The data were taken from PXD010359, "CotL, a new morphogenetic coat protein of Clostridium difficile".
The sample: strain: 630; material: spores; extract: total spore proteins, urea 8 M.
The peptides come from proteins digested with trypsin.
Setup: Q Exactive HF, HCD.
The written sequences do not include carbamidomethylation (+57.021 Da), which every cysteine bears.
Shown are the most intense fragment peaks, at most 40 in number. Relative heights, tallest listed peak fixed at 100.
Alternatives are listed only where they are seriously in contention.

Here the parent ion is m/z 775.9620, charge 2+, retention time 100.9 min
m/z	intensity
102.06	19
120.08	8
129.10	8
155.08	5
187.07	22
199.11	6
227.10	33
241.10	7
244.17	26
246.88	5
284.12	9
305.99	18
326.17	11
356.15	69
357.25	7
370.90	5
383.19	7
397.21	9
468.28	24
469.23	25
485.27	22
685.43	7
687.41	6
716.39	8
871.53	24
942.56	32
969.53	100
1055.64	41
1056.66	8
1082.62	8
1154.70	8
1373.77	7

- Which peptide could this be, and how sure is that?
  IGPEVLASVLSQLPK (prob. 99%)

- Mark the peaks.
  y10 (1055.64), y9 (942.56), y2 (244.17), y8 (871.53), y4-17 (468.28), immonium E (102.06), int PEV (326.17), int GPE (284.12), b4 (397.21), y1-18 (129.10), y11 (1154.70), y6 (685.43), y3 (357.25), int GPEV (383.19)

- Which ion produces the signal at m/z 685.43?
  The identity of the m/z 685.43 peak is y6: the last 6 residues (LSQLPK), charge 1+.

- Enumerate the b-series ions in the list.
  b4.

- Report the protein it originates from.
  Selenide, water dikinase (selD, Q182I1), residues 21 to 35.